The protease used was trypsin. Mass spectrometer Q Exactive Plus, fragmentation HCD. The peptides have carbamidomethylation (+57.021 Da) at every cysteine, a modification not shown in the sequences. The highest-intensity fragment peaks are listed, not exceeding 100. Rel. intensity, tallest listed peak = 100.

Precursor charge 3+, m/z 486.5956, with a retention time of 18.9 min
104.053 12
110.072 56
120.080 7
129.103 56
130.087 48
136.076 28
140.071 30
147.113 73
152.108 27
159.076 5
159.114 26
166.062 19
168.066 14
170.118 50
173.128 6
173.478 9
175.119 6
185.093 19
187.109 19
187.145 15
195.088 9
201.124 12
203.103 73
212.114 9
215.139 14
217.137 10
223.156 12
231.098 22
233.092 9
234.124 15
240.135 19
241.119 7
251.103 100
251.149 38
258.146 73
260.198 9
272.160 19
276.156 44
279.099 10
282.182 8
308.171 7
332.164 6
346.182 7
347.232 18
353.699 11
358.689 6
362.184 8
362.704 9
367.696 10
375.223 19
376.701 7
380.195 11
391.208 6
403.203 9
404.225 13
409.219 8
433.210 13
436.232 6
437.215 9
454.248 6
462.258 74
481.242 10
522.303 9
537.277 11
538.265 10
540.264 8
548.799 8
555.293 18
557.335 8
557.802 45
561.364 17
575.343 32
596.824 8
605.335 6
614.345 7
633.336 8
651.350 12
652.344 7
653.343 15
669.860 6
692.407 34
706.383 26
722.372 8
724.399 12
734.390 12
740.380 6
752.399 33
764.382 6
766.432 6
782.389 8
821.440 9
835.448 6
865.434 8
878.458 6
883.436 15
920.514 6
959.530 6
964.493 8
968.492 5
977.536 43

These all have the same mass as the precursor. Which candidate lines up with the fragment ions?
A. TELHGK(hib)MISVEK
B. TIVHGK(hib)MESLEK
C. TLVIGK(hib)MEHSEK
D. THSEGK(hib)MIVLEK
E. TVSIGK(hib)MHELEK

Option A. Matches among the b and y ions: 17 for A, 3 for B, 3 for C, 2 for D and 3 for E.

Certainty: probable, 90%
Ions assigned: 462.258 is y(4), 147.113 is y(1), 258.146 is y(2)-H2O, 203.103 is a(2), 110.072 is imm(H), 129.103 is y(1)-H2O, 130.087 is y(1)-NH3, 557.802 is y(9)++, 276.156 is y(2), 977.536 is y(8), 251.149 is internal LH, 752.399 is b(6), 575.343 is y(5), 159.114 is internal SV-CO, 706.383 is y(6), 231.098 is b(2), 187.109 is internal SV, 375.223 is y(3), 272.160 is internal GK(hib), 883.436 is b(7), 223.156 is internal LH-CO, 104.053 is imm(M), 724.399 is a(6), 734.390 is b(6)-H2O, 201.124 is internal IS, 353.699 is y(6)++, 380.195 is internal ELH, 538.265 is b(5), 481.242 is b(4), 367.696 is b(6)-H2O++, 403.203 is internal GK(hib)M, 195.088 is internal HG, 522.303 is internal LHGK(hib), 437.215 is internal ELHG, 548.799 is y(9)-H2O++, 540.264 is internal HGK(hib)M, 865.434 is b(7)-H2O, 362.184 is internal ELH-H2O, 557.335 is y(5)-H2O, 409.219 is internal HGK(hib), 308.171 is internal LHG, 346.182 is internal K(hib)M, 614.345 is y(10)++, 376.701 is b(6)++, 173.128 is internal IS-CO, 669.860 is y(11)-H2O++, 959.530 is y(8)-H2O, 920.514 is y(7), 605.335 is y(10)-H2O++, 332.164 is internal MIS